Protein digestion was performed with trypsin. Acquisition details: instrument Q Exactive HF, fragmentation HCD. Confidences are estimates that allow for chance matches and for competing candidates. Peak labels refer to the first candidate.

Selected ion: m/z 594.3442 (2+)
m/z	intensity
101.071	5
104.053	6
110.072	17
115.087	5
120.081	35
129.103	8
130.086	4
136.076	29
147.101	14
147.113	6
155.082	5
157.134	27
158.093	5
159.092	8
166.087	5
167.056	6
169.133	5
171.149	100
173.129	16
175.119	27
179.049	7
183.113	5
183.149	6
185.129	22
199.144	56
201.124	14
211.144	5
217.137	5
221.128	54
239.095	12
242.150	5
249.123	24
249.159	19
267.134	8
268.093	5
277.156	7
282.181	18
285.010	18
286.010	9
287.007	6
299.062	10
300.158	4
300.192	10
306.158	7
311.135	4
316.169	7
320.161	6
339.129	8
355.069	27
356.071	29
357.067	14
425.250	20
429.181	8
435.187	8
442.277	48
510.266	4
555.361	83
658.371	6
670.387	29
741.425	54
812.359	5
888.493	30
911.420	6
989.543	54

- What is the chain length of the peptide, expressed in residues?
  The peptide is 11 residues long.

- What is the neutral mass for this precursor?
  It is 1186.674 Da, since (m/z − 1.00728) × 2 gives that value.

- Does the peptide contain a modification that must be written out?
  None to report.

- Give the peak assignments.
  175.119 y1 +R; 442.277 y4 +PGI; 555.361 y5 +I; 670.387 y6 +D; 741.425 y7 +A; 888.493 y8 +F; 989.543 y9 +T; 199.144 b2 +VV; 300.192 b3 +T; 158.093 y1-NH3; 425.250 y4-NH3; 282.181 b3-H2O; 171.149 a2; 155.082 int(PG); 173.129 int(VT-CO); 183.113 int(VT-H2O); 183.149 int(IP-CO); 201.124 int(VT); 211.144 int(IP); 221.128 int(TF-CO); 249.123 int(TF); 300.158 int(ADI); 320.161 int(TFA); 435.187 int(TFAD); 120.081 immonium F

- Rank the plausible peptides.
  VVTFADIPGIR 0.99

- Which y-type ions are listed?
  y1, y4, y5, y6, y7, y8 and y9.

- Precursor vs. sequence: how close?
  The error is +2.4 ppm relative to the theoretical m/z of 594.3428.

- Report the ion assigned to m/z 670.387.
  Ion: y6. m/z: 670.387. Corresponds to the last 6 residues (DIPGIR), charge 1+.

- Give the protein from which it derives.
  Cytoplasmic dynein 2 heavy chain 1 (DHC1B, Q9SMH5), residues 1451 to 1461; it is shared, with other genes numbering 1.